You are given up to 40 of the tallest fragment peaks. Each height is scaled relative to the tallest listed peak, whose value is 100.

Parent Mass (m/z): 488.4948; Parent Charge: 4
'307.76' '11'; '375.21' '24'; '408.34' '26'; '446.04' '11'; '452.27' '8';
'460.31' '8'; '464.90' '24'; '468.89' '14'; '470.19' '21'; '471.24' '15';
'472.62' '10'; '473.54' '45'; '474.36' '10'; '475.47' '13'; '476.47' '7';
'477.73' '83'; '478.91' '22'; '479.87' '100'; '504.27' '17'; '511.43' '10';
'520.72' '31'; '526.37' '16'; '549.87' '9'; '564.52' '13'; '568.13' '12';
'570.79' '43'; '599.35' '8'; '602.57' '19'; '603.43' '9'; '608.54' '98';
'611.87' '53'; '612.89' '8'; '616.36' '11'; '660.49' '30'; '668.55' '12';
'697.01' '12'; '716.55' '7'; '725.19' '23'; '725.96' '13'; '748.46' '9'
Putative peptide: KLFIGGLSFETTDESLR with a potassium ion in place of a proton (+37.956 Da) (unlocalised)
Est. probability: 0.40
Alternative assignments: other, 0.60
Precursor neutral mass: 1949.950 Da
Peak labels:
y3: 375.21
y4: 504.27
y9 2+: 568.13
b6-NH3: 599.35
y10 2+: 611.87
b6 or b11 2+: 616.36
y11 2+: 668.55
y12 2+: 697.01
y13-H2O 2+: 716.55
y13 2+: 725.19

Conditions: Organism(s): Rattus norvegicus. Proteolytic enzyme: trypsin. Instrument: LTQ Orbitrap Elite, CID. Fragment m/z values are accurate only to about 0.5.